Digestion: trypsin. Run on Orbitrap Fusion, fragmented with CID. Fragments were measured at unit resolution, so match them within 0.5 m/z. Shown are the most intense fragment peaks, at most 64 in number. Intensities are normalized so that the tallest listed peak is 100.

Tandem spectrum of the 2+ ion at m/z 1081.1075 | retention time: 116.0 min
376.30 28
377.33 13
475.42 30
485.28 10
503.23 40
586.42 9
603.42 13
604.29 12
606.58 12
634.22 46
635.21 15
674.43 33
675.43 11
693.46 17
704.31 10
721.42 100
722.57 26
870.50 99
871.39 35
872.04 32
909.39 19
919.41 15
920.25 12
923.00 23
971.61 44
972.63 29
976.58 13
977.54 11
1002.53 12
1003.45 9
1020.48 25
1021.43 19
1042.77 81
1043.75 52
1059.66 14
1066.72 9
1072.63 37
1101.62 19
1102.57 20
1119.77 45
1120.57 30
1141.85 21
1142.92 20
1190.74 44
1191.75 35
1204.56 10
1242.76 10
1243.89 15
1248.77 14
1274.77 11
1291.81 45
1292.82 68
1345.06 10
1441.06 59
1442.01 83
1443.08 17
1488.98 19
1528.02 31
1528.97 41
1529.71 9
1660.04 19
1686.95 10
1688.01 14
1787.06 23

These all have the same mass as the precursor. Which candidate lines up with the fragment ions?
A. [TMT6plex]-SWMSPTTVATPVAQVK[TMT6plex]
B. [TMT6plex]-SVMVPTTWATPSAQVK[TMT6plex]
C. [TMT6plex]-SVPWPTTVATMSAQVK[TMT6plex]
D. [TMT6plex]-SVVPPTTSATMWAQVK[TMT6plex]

[TMT6plex]-SWMSPTTVATPVAQVK[TMT6plex], candidate A.

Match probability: 99%
Assignments: 721.42 [b4], 870.50 [y6], 1042.77 [y8], 1441.06 [y12], 1043.75 [y8 M+1], 634.22 [b3], 1119.77 [b8], 1291.81 [b10], 971.61 [y7], 1190.74 [b9], 503.23 [b2], 871.39 [y6 M+1], 1191.75 [b9 M+1], 674.43 [y4], 1528.02 [y13], 475.42 [y2 or a2], 1120.57 [b8 M+1], 972.63 [y7 M+1], 376.30 [y1], 722.57 [b4 M+1], 1020.48 [b7], 923.00 [y15^2], 1141.85 [y9], 1021.43 [b7 M+1], 1101.62 [b8-18], 693.46 [a4], 635.21 [b3 M+1], 919.41 [b6], 603.42 [y3], 1002.53 [b7-18], 606.58 [a3], 675.43 [y4 M+1], 485.28 [b2-18], 1242.76 [y10], 1686.95 [b14], 1003.45 [b7-18 M+1], 586.42 [y3-17]